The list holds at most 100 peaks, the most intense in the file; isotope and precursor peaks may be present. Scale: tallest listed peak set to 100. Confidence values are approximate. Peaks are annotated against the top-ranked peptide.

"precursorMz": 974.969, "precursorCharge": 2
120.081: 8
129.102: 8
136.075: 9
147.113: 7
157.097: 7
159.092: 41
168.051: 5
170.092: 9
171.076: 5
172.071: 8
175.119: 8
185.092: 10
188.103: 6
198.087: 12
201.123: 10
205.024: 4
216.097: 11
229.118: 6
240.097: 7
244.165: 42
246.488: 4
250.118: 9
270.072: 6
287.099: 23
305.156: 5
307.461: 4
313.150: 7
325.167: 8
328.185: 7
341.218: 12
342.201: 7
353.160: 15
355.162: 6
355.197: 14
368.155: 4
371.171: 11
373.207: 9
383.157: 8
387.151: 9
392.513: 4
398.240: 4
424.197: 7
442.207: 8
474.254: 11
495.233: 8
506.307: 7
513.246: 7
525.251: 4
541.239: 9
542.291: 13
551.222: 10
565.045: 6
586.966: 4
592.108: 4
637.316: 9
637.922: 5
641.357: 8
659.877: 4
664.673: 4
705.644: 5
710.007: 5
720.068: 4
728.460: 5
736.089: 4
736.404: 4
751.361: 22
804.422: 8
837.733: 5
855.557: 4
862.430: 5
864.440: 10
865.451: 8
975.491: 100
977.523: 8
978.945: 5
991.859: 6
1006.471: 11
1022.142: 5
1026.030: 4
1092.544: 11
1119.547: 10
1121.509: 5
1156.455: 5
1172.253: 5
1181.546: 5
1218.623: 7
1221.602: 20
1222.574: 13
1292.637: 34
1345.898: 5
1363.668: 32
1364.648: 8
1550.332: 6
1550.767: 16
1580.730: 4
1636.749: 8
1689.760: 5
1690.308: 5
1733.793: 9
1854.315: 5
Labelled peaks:
mz,ion
147.113,y1
244.165,y2
373.207,y3
474.254,y4
637.316,y5
751.361,y6
864.440,y7
977.523,y8
1092.544,y9
1221.602,y10
1292.637,y11
1363.668,y12
216.097,b2
313.150,b3
129.102,y1-H2O
355.197,y3-H2O
198.087,b2-H2O
383.157,b4-NH3
1181.546,b11-NH3
188.103,a2
341.218,internal-IIN
342.201,internal-DII
353.160,internal-PSW-H2O
371.171,internal-PSW
387.151,internal-AAED
442.207,internal-PSWA
513.246,internal-PSWAA
136.075,immonium Y
159.092,immonium W
865.451,y7 13C
Matches:
1. QSPSWAAEDIINYTEPK, very strong
Modifications: none; Chemical formula: C87H129N21O30; Matched intensity: 42%; Cleavages seen: 14 of 16; From protein: E3 ubiquitin-protein ligase HECTD1 (HECTD1, Q9ULT8); Order not shown by the fragments: Q1-S2, S4-W5

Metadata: The material is from Homo sapiens. Recorded for this sample: clinical group: histologically normal; time: adult; material: retina; extract: basic reversed-phase peptide fractionation; method: basic reversed-phase fractionation, LTQ Orbitrap Elite; fraction: 09. Peptides were fragmented with HCD.